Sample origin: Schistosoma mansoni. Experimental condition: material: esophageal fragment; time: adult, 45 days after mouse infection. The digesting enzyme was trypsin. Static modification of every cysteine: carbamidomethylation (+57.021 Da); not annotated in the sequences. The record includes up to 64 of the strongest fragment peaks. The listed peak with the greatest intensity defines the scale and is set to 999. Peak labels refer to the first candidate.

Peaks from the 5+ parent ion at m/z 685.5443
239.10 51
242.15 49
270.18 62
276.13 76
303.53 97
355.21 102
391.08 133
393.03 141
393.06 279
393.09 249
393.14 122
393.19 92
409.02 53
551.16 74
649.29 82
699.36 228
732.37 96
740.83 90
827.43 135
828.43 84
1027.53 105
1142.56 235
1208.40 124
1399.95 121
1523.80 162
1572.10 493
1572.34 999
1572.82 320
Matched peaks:
242.15 → int. AAV
270.18 → int. LVG
276.13 → b2
355.21 → y3
699.36 → y6
732.37 → b8
827.43 → b9-H2O
828.43 → b9-NH3
1027.53 → y9
1142.56 → y10
Candidate sequences: {"FQSAAVGALQEASEAYLVGLFEDTNLCAIHAK": "60%"}
Observed mass: 3422.685 Da